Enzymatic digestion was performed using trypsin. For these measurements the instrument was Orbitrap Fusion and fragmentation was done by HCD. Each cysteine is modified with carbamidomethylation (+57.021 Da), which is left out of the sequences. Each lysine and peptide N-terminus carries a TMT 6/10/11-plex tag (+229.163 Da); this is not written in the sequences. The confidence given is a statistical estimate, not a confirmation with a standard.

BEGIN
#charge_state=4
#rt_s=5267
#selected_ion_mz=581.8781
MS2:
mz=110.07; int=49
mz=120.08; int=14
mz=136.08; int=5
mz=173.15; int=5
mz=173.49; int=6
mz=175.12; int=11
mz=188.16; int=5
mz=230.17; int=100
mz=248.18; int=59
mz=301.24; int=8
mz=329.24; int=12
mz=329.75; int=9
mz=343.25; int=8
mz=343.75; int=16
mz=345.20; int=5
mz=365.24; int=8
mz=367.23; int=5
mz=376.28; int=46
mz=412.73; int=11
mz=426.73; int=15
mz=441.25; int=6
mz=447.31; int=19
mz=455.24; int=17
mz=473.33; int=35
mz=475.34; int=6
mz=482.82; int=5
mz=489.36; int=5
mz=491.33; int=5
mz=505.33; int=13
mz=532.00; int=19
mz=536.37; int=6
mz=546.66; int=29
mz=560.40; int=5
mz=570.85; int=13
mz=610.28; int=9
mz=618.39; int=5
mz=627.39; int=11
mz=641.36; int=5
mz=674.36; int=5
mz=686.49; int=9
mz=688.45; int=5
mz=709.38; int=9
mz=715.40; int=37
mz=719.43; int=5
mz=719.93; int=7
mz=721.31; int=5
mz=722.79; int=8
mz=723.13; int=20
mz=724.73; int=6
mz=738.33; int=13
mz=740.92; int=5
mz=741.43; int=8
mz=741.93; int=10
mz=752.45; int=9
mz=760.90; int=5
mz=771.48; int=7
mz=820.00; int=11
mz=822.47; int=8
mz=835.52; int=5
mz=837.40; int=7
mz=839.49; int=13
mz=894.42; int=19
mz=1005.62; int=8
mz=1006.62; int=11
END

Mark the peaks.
{"y1": 376.28, "y2": 473.33, "y5++": 536.37, "y9++": 771.48, "y10++": 820.00, "b1": 329.24, "b2": 686.49, "b2++": 343.75, "b5++": 505.33, "b6++": 570.85, "b7++": 627.39, "a1": 301.24, "cleaved tag": 230.17}

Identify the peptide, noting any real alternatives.
1. VKPPEMIIQKPK (0.99)

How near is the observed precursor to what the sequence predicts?
From the calculated m/z, 581.8782, an error of -0.2 ppm follows.